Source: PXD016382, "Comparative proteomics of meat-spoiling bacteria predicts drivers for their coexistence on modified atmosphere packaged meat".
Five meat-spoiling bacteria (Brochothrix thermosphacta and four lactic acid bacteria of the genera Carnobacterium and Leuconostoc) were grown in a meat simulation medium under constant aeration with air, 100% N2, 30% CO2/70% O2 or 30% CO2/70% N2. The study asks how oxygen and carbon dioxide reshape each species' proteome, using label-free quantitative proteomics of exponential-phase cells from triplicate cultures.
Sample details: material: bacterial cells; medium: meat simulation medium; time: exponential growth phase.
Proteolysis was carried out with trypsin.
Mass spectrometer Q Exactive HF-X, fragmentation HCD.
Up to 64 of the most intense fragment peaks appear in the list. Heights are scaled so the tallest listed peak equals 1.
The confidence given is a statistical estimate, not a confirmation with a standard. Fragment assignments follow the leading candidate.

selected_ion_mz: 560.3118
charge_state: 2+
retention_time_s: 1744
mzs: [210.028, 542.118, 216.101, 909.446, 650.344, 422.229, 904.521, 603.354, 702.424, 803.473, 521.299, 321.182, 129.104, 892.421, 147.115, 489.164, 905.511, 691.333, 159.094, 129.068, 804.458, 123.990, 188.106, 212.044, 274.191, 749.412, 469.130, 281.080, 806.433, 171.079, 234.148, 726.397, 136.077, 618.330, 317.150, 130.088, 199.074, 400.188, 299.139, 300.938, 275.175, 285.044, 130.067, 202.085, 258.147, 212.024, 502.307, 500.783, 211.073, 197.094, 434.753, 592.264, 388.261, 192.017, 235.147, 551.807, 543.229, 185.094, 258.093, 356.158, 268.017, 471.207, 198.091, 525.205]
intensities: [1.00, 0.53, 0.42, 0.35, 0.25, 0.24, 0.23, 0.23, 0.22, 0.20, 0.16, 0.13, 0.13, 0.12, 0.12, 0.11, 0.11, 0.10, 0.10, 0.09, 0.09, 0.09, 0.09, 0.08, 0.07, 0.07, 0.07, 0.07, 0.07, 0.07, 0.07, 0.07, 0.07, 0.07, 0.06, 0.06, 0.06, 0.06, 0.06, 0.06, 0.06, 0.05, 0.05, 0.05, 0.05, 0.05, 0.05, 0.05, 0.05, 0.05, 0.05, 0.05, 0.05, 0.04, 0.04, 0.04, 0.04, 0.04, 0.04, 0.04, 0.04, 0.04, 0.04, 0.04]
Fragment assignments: 147.12: y1, 275.18: y2, 388.26: y3, 502.31: y4, 603.35: y5, 702.42: y6, 803.47: y7, 904.52: y8, 216.10: b2, 317.15: b3, 129.10: y1-H2O, 130.09: y1-NH3, 258.15: y2-NH3, 500.78: y9-H2O++, 198.09: b2-H2O, 199.07: b2-NH3, 299.14: b3-H2O, 400.19: b4-H2O, 188.11: a2
Candidate: TNTTVTNLQK (99%)
Mods: none
Formula: C46H82N14O18
Calculated monoisotopic mass: 1118.5932 Da
Error: +14.2 ppm
Intensity explained: 30%
Measured neutral mass: 1118.609 Da